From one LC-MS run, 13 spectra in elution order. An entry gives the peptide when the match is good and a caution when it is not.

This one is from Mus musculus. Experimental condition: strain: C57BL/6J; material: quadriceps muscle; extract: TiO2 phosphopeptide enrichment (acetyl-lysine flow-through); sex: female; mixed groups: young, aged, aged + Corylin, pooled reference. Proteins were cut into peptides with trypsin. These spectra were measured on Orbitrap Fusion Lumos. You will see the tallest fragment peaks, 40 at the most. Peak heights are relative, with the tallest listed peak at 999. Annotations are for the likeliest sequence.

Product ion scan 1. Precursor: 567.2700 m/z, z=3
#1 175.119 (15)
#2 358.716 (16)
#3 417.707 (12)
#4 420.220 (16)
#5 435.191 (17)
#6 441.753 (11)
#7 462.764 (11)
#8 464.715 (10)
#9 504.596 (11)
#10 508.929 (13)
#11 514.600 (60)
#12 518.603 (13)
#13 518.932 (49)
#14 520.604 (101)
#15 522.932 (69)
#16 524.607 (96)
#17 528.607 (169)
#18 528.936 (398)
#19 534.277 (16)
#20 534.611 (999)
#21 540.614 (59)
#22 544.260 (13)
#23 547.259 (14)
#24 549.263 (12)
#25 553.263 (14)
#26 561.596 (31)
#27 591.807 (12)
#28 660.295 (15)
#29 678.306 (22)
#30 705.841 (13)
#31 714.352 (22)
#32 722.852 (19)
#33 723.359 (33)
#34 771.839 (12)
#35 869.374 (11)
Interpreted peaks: 175.12 y1+, 420.22 y4+, 549.26 y5+, 678.31 y6+, 417.71 y7++, 660.30 y6-H2O+, 544.26 y10-H3PO4++, 462.76 b6-H3PO4++, 591.81 b8-H3PO4++, 714.35 b11-H3PO4++, 534.61 p-H3PO4+++, 561.60 p-NH3+++
Peptide: (+229.16)-ERPSS(+79.97)REETSGR
ID confidence: 0.60
Alternative assignments: (+229.16)-ERPS(+79.97)SREETSGR (prob. 0.40)

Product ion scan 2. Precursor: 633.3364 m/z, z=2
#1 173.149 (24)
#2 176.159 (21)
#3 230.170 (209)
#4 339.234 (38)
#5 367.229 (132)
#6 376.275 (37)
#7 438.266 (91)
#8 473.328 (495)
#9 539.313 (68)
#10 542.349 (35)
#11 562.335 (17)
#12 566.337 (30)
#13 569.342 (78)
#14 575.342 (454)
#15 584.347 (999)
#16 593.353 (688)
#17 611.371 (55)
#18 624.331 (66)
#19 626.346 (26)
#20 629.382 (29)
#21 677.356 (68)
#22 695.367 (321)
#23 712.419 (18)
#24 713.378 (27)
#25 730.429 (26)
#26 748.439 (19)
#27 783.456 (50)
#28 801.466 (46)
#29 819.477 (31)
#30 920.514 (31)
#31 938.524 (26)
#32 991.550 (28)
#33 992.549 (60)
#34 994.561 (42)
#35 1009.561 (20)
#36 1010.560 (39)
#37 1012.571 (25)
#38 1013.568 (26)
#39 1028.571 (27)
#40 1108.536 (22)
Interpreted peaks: 376.28 y1+, 473.33 y2+, 367.23 b1+, 438.27 b2+, 539.31 b3+, 626.35 b4+, 542.35 y3-H3PO4+, 629.38 y4-H3PO4+, 730.43 y5-H3PO4+, 801.47 y6-H3PO4+, 695.37 b5-H3PO4+, 339.23 a1+, 584.35 p-H3PO4++, 624.33 p-H2O++, 230.17 whole tag
Peptide: (+229.16)-HATSS(+79.97)PK(+229.16)
ID confidence: 0.98

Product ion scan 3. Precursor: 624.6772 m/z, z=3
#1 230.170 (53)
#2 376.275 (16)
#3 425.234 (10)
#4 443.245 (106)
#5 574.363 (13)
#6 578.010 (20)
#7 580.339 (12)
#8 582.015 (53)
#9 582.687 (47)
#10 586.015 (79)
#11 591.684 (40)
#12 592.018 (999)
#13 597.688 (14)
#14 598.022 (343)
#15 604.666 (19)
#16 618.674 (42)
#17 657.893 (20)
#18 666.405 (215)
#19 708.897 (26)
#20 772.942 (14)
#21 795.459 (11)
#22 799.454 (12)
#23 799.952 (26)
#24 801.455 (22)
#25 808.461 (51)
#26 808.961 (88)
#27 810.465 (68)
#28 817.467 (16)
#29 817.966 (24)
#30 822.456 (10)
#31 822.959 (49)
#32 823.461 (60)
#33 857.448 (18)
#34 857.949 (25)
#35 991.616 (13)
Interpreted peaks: 376.28 y1+, 991.62 y4+, 574.36 y5++, 666.41 y7++, 657.89 y7-NH3++, 443.25 b3-H3PO4+, 592.02 p-H3PO4+++, 618.67 p-H2O+++, 230.17 whole tag
Peptide: (+229.16)-GSS(+79.97)PSRK(+229.16)EEK(+229.16)
ID confidence: 0.80
Alternative assignments: (+229.16)-GS(+79.97)SPSRK(+229.16)EEK(+229.16) (prob. 0.10)

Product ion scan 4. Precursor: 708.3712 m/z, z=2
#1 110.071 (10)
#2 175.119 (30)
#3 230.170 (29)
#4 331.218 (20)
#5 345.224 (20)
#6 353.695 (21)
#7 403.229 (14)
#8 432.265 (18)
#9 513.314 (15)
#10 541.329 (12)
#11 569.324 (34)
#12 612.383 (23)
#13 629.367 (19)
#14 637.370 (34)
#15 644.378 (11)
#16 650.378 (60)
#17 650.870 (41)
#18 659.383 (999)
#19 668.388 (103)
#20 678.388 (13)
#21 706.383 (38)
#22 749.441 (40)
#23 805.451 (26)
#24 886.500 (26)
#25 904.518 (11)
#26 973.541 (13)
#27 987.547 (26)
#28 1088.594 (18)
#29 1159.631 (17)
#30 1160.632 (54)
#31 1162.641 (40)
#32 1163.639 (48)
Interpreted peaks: 175.12 y1+, 345.22 y3+, 331.22 b1+, 432.27 b2+, 569.32 b3+, 706.38 b4+, 805.45 b5+, 403.23 b5++, 904.52 b6+, 513.31 y5-H3PO4+, 612.38 y6-H3PO4+, 749.44 y7-H3PO4+, 987.55 y9-H3PO4+, 973.54 b7-H3PO4+, 541.33 a3+, 678.39 a4+, 659.38 p-H3PO4++, 110.07 Imm-H, 230.17 whole tag
Peptide: (+229.16)-TTHHVVS(+79.97)GLR
ID confidence: 0.99

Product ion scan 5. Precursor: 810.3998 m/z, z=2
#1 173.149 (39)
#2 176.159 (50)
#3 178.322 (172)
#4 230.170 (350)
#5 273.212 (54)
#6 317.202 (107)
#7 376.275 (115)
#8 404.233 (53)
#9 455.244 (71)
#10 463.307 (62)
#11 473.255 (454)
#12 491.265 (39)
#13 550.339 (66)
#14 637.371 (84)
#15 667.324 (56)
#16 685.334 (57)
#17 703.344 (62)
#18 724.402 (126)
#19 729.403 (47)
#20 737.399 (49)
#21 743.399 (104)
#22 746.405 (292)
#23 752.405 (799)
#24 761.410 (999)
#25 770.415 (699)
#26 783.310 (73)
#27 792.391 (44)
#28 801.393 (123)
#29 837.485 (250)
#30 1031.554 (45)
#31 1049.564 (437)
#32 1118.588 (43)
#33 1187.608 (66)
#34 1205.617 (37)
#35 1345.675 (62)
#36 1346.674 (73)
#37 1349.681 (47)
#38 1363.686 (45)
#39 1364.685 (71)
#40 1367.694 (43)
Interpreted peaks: 376.28 y1+, 463.31 y2+, 550.34 y3+, 637.37 y4+, 724.40 y5+, 837.49 y6+, 1049.56 y8+, 317.20 b1+, 404.23 b2+, 783.31 b5+, 1031.55 y8-H2O+, 1118.59 y9-H3PO4+, 1205.62 y10-H3PO4+, 473.26 b3-H3PO4+, 685.33 b5-H3PO4+, 761.41 p-H3PO4++, 801.39 p-H2O++, 230.17 whole tag
Peptide: (+229.16)-SSS(+79.97)PDLSSSSK(+229.16)
ID confidence: 0.99

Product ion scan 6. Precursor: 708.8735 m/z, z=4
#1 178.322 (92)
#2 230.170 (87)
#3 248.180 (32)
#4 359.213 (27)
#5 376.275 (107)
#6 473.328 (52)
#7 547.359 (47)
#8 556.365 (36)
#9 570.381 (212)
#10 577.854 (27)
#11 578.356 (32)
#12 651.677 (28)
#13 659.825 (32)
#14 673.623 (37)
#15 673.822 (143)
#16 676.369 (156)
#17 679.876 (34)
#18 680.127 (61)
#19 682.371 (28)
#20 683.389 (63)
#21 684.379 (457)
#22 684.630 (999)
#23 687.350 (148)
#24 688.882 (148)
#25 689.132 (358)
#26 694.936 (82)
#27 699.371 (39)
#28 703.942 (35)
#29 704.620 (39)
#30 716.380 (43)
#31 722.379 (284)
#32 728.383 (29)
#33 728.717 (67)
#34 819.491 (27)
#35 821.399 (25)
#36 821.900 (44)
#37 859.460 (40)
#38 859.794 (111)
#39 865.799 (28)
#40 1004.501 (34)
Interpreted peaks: 376.28 y1+, 473.33 y2+, 570.38 y3+, 682.37 y14+++, 359.21 b1+, 687.35 b5+, 673.82 b11++, 821.40 b14++, 699.37 b16+++, 547.36 y6-H3PO4++, 694.94 y9-H3PO4++, 684.38 p-H3PO4++++, 704.62 p-NH3++++, 556.37 int TPK(+229.16), 230.17 whole tag, 684.63 p-H3PO4++++ iso1, 821.90 b14++ iso1
Peptide: (+229.16)-EAAADTSGREEPPTPK(+229.16)S(+79.97)PPK(+229.16)
ID confidence: 0.80
Alternative assignments: (+229.16)-EAAADTSGREEPPT(+79.97)PK(+229.16)SPPK(+229.16) (prob. 0.10)

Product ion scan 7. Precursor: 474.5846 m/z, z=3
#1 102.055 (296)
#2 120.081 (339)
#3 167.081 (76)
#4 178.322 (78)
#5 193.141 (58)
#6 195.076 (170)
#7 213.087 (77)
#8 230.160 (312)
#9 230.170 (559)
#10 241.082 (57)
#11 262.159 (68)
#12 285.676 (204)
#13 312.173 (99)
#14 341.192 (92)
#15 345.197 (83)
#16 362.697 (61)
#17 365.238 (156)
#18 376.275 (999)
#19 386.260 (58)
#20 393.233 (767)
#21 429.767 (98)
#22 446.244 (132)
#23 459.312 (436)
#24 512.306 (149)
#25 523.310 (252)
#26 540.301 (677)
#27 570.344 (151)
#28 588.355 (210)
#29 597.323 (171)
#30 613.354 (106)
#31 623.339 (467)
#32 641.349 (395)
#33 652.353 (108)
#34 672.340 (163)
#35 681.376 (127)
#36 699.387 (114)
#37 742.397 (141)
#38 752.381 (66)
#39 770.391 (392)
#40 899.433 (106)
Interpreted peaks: 376.28 y1+, 523.31 y2+, 262.16 y2++, 652.35 y3+, 393.23 b1+, 540.30 b2+, 641.35 b3+, 770.39 b4+, 899.43 b5+, 459.31 y2-CH4SO+, 230.16 y2-CH4SO++, 588.36 y3-CH4SO+, 623.34 b3-H2O+, 752.38 b4-H2O+, 365.24 a1+, 512.31 a2+, 613.35 a3+, 742.40 a4+, 102.06 Imm-E, 120.08 Imm-F, 230.17 whole tag
Peptide: (+229.16)-YFTEEM(+15.99)K(+229.16)
ID confidence: 0.99

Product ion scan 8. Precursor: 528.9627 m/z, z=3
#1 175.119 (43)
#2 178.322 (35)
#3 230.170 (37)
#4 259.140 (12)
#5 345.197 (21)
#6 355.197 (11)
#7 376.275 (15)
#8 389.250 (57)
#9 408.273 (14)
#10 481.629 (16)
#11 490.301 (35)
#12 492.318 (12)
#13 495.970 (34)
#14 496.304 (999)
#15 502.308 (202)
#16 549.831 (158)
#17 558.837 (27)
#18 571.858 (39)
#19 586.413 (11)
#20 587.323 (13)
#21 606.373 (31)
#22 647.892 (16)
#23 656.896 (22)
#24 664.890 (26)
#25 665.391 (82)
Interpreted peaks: 175.12 y1+, 389.25 y3+, 345.20 b1+, 408.27 b3++, 259.14 y2-NH3+, 571.86 y8-H3PO4++, 492.32 b5-H3PO4++, 549.83 b6-H3PO4++, 606.37 b7-H3PO4++, 656.90 b8-H3PO4++, 496.30 p-H3PO4+++, 230.17 whole tag
Peptide: (+229.16)-DLK(+229.16)VS(+79.97)DITR
ID confidence: 0.99

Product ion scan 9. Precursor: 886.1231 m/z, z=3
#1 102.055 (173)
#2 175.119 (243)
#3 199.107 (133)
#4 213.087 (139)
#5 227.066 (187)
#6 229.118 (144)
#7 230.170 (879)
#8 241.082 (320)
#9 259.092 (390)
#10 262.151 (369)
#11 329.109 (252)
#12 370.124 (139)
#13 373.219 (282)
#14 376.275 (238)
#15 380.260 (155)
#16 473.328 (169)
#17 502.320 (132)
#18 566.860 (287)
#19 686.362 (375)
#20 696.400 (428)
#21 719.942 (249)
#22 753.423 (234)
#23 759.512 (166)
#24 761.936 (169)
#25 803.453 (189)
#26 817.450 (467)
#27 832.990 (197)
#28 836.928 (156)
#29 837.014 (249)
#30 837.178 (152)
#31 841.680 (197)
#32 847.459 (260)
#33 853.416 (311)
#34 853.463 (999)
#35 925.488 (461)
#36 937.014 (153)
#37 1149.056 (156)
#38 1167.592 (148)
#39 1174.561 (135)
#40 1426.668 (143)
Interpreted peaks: 175.12 y1+, 373.22 y3+, 759.51 b3+, 380.26 b3++, 502.32 b5++, 696.40 b9++, 753.42 b10++, 817.45 b11++, 937.01 b14++, 686.36 y6-H3PO4+, 925.49 y9-H3PO4+, 1167.59 y11-H3PO4+, 853.46 p-H3PO4+++, 230.17 whole tag
Peptide: (+229.16)-TAK(+229.16)PFLGSMNQPAAPFS(+79.97)PTR
ID confidence: 0.90

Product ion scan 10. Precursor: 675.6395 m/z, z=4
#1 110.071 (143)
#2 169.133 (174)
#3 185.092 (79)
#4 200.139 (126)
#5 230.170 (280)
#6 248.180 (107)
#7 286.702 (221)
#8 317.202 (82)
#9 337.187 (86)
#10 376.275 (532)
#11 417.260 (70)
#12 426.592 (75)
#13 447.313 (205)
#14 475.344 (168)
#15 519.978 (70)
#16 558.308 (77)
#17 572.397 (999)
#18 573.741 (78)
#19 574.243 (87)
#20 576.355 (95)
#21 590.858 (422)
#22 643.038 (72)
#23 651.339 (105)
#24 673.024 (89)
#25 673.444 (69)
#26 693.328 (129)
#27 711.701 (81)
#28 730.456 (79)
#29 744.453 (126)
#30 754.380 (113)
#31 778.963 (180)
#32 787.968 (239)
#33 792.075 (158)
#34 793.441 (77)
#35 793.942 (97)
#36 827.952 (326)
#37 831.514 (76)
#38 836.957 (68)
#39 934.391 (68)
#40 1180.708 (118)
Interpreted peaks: 376.28 y1+, 475.34 y2+, 572.40 y3+, 286.70 y3++, 673.44 y4+, 831.51 y6+, 317.20 b1+, 558.31 b4+, 793.44 b11++, 836.96 b12++, 1180.71 b8-H3PO4+, 590.86 b8-H3PO4++, 744.45 b11-H3PO4++, 787.97 b12-H3PO4++, 827.95 b12-H2O++, 185.09 int PS, 230.17 whole tag, 793.94 b11++ iso1
Peptide: (+229.16)-SPSGPVK(+229.16)S(+79.97)PPLSPVGTTPVK(+229.16)
ID confidence: 0.98

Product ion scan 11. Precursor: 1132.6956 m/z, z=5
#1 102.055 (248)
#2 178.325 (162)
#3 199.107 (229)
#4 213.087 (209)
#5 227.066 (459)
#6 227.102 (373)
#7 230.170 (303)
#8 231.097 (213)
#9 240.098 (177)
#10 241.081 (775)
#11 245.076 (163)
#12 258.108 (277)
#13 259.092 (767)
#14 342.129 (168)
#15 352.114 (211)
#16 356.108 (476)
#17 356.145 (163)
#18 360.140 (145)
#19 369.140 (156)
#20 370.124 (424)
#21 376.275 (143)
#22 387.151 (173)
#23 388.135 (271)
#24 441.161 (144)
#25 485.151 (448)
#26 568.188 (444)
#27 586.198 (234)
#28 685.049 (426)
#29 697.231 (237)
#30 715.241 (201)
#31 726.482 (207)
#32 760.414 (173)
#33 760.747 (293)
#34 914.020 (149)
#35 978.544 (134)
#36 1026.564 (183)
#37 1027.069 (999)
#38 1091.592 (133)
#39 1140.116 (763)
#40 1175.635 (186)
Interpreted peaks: 376.28 y1+, 726.48 y4+, 914.02 y11++, 978.54 y12++, 102.06 Imm-E, 230.17 whole tag
Peptide: (+229.16)-MS(+79.97)DEET(+79.97)EQVEEQYEEEEEAQEEEVQEEEEVQEEEK(+229.16)PRPK(+229.16)
ID confidence: 0.30
Alternative assignments: (+229.16)-MS(+79.97)DEETEQVEEQY(+79.97)EEEEEAQEEEVQEEEEVQEEEK(+229.16)PRPK(+229.16) (prob. 0.20); (+229.16)-MSDEET(+79.97)EQVEEQY(+79.97)EEEEEAQEEEVQEEEEVQEEEK(+229.16)PRPK(+229.16) (prob. 0.10)

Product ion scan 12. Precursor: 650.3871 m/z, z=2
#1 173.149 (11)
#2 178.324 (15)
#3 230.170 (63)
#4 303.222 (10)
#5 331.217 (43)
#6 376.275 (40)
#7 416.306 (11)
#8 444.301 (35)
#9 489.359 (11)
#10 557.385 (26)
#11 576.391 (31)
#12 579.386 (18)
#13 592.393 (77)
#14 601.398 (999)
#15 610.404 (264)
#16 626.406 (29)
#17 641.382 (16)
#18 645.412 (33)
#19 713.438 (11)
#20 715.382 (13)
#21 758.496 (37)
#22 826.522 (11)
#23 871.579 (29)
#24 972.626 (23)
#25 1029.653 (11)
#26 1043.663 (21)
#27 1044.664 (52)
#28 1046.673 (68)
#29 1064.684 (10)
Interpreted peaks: 376.28 y1+, 489.36 y2+, 576.39 y3+, 331.22 b1+, 444.30 b2+, 557.39 b3+, 645.41 y4-H3PO4+, 758.50 y5-H3PO4+, 871.58 y6-H3PO4+, 626.41 b4-H3PO4+, 713.44 b5-H3PO4+, 826.52 b6-H3PO4+, 303.22 a1+, 416.31 a2+, 601.40 p-H3PO4++, 641.38 p-H2O++, 230.17 whole tag
Peptide: (+229.16)-TLLS(+79.97)SLK(+229.16)
ID confidence: 0.95

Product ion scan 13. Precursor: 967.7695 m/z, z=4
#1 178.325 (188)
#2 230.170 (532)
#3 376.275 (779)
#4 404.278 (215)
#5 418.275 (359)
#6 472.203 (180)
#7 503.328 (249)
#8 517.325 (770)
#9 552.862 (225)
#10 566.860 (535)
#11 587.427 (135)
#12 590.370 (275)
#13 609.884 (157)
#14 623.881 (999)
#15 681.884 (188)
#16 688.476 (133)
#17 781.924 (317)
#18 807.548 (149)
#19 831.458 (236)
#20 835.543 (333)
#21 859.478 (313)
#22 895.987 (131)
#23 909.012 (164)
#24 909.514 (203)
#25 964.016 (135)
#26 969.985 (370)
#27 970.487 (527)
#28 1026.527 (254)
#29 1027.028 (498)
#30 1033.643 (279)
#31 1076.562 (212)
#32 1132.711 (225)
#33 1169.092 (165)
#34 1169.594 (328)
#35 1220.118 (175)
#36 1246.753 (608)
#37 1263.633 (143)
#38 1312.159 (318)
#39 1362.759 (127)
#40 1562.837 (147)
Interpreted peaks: 376.28 y1+, 590.37 y3+, 1362.76 y8+, 681.88 y8++, 1562.84 y10+, 781.92 y10++, 831.46 y11++, 969.99 y13++, 1026.53 y14++, 1169.09 y17++, 587.43 b1+, 688.48 b2+, 835.54 b3+, 418.28 b3++, 1033.64 b5+, 517.33 b5++, 1132.71 b6+, 566.86 b6++, 1246.75 b7+, 623.88 b7++, 859.48 b12++, 909.01 b13++, 807.55 a3+, 472.20 int PSTGE, 230.17 whole tag, 909.51 b13++ iso1, 970.49 y13++ iso1, 1027.03 y14++ iso1, 1169.59 y17++ iso1
Peptide: (+229.16)-K(+229.16)TFPTVNPSTGEVIC(+45.99)QVAEGNK(+229.16)EDVDK(+229.16)
ID confidence: 0.99